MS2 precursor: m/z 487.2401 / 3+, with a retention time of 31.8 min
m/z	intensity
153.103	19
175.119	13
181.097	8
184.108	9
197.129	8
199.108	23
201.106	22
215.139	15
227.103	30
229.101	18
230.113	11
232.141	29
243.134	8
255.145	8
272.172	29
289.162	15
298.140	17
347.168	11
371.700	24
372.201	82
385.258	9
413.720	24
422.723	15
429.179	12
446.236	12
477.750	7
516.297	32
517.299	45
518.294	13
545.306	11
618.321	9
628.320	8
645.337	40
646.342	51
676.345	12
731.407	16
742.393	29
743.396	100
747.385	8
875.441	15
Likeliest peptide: EINDAYGHLTGNR
Posterior probability: 45%
Assignments:
153.103	19	?
175.119	13	y1+
181.097	8	?
184.108	9	?
197.129	8	?
199.108	23	?
201.106	22	?
215.139	15	a2+
227.103	30	?
229.101	18	?
230.113	11	?
232.141	29	?
243.134	8	b2+
255.145	8	?
272.172	29	?
289.162	15	y2+
298.140	17	?
347.168	11	?
371.700	24	?
372.201	82	?
385.258	9	?
413.720	24	?
422.723	15	?
429.179	12	?
446.236	12	?
477.750	7	?
516.297	32	?
517.299	45	?
518.294	13	?
545.306	11	?
618.321	9	?
628.320	8	?
645.337	40	?
646.342	51	?
676.345	12	?
731.407	16	?
742.393	29	?
743.396	100	?
747.385	8	?
875.441	15	?
Further peaks fit a co-eluting peptide: GATPEMIPR (2+, m/z 486.25): b3+ = 230.113, y2+ = 272.172, y3+ = 385.258, y4+ = 516.297, y5+ = 645.337, y6+ = 742.393

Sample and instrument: Sample species: Moorella thermoacetica ATCC 39073. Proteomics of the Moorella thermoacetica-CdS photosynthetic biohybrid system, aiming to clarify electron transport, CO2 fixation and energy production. Sample conditions: strain: ATCC 39073. Digestion: trypsin. Instrument: Orbitrap Fusion Lumos, HCD.